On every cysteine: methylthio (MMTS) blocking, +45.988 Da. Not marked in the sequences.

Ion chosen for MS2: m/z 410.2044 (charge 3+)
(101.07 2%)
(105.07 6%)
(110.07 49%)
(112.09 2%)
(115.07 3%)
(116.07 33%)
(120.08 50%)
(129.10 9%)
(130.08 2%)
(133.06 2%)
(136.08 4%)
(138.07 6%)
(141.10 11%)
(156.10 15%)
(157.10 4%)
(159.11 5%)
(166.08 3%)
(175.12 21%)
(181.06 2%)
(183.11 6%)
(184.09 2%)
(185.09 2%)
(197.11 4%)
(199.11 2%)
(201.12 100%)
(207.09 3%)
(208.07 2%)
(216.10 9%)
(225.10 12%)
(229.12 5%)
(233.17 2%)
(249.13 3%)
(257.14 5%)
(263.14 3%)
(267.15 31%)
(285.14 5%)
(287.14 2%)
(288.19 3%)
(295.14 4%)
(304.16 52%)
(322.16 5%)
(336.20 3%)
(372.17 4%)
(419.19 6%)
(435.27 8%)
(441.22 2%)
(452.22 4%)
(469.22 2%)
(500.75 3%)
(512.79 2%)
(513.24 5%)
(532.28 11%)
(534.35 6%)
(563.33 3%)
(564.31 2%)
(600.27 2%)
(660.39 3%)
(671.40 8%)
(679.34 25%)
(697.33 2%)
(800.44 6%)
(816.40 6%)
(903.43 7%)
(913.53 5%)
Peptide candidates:
1) DIPSHFLDER: 99%
Chemical formula: C54H81N15O18 | Share of listed intensity explained: 61% | Bond coverage: 8 of 9
Interpreted peaks: 201.12 a2, 304.16 y2, 120.08 imm(F), 110.07 imm(H), 679.34 y5, 175.12 y1, 225.10 internal SH, 532.28 y4, 903.43 y7, 816.40 y6, 419.19 y3, 285.14 internal HF, 513.24 internal HFLD, 257.14 internal HF-CO, 229.12 b2, 452.22 y7++, 372.17 internal SHF, 500.75 y8++, 207.09 internal SH-H2O, 469.22 internal PSHF, 697.33 b6, 287.14 y2-NH3

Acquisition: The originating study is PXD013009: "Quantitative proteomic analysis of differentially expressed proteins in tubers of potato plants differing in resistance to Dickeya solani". Sampled organism(s): Solanum tuberosum. Sample conditions: material: tuber tissue. Protein digestion was performed with trypsin. Recorded on Q Exactive.